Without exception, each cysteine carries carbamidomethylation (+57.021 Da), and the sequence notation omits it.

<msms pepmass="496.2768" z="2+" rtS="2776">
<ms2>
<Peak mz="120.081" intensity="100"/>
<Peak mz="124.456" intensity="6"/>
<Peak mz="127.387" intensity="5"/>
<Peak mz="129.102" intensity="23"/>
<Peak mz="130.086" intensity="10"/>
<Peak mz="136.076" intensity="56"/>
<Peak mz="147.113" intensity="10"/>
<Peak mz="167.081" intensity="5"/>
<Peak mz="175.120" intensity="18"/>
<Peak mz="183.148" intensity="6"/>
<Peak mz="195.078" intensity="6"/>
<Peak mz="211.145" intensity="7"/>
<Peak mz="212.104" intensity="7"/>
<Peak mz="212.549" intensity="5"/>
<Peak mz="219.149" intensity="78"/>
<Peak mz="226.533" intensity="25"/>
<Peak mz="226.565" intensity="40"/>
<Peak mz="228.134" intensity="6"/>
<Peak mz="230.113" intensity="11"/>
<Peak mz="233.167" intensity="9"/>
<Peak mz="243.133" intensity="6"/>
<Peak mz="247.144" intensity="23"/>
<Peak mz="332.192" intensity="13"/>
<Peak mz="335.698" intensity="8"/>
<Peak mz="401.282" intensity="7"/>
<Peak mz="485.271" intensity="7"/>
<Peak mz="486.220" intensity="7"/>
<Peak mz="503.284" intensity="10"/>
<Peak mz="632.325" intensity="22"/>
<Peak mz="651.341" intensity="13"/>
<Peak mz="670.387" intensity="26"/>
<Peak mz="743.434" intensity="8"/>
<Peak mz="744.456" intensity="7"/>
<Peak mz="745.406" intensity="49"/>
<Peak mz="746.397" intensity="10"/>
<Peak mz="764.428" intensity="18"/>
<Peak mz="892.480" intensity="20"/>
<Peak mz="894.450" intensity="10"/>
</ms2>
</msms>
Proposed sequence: VFLEENLK
How sure: 99%
Other contenders: none close
Modifications: none | Chemical formula: C46H74N10O14 | Error: +0.5 ppm | Intensity explained: 53% | Backbone bonds with an ion: 5 of 7 | Precursor neutral mass: 990.539 Da
Fragment ions: 120.081 = immonium F, 219.149 = a2, 745.406 = y6, 247.144 = b2, 129.102 = y1-H2O, 632.325 = y5, 892.480 = y7, 147.113 = y1, 503.284 = y4, 130.086 = y1-NH3, 486.220 = int(LEEN), 485.271 = y4-H2O, 243.133 = int(LE), 228.134 = int(NL)

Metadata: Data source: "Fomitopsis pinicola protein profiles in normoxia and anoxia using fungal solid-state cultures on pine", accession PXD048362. Sample origin: Fomitopsis pinicola. enzyme=trypsin. Mass spectrometer used: Orbitrap Exploris 480.